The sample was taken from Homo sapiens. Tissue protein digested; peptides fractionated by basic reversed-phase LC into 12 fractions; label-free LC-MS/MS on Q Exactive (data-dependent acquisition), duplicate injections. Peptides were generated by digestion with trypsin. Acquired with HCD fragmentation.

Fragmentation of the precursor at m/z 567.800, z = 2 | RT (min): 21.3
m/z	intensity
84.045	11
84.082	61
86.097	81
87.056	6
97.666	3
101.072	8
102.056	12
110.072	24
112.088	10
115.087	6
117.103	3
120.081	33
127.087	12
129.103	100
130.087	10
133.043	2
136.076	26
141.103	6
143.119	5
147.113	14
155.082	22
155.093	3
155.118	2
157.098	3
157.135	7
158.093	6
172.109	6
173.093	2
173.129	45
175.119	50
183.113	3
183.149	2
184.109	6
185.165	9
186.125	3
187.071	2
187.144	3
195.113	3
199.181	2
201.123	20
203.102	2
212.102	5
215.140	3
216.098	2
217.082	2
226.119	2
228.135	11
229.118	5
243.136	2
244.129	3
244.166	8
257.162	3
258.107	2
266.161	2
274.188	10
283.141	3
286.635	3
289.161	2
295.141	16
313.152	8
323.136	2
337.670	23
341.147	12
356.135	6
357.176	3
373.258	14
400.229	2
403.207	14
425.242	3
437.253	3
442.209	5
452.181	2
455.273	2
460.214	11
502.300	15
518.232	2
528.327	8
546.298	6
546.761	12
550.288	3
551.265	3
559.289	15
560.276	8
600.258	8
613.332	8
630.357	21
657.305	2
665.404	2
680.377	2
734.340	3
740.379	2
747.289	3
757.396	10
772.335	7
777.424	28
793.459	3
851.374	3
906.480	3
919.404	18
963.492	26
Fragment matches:
Imm-E-H2O	84.05
Imm-K-NH3	84.08
Imm-Q	101.07
Imm-E	102.06
Imm-R-NH3	112.09
Imm-F	120.08
y(1)-NH3	158.09
b(1)	172.11
y(1)	175.12
b(2)-NH3	212.10
y(2)-NH3	257.16
y(2)	274.19
b(3)-NH3	341.15
int(QEV)	357.18
y(3)	373.26
y(4)	502.30
precursor-NH3(2+)	559.29
y(5)-NH3	613.33
y(5)	630.36
y(6)	777.42
y(7)	906.48
y(8)	963.49
Best candidate: (+43.01)-KGEFQEVVR
Confidence: confident
Modifications: carbamylation on the N-terminus
Elemental formula: C49H79N15O16
Calculated mass: 1133.5829 Da
Neutral mass: 1133.585 Da